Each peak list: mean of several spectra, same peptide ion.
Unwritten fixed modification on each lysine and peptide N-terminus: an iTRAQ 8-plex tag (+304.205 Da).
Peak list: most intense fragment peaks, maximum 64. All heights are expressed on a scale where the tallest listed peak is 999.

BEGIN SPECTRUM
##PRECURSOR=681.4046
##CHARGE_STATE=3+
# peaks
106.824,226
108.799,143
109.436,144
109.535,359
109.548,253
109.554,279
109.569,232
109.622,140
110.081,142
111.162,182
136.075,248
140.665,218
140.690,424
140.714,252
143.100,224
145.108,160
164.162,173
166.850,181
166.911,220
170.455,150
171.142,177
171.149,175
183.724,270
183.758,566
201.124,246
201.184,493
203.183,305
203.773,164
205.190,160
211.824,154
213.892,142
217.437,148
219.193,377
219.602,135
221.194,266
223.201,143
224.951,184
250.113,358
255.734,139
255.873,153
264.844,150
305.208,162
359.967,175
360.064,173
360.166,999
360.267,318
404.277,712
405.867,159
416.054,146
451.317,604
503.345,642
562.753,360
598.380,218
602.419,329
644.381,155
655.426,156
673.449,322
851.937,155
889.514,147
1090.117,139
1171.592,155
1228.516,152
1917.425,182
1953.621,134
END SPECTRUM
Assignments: 451.32 y(1) +K, 598.38 y(2) +F, 404.28 b(1) +V, 503.35 b(2) +V, 602.42 b(3) +V, 673.45 b(4) +A, 889.51 b(6) +ES, 305.21 tag ion
Proposed peptide: VVVAESLDDIVFK
Estimated probability: 99%
Formula: C80[13C]14H156N20[15N]2O27
Cleavages seen: 7 of 12
Protein: Protein disulfide isomerase-like 1-2 (PDIL1-2, Q9SRG3)
Position in protein: 376-388
Stretches of unproven order: E5-S6, L7-V11

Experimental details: The analysed material came from Arabidopsis thaliana. The experiment used HCD for fragmentation.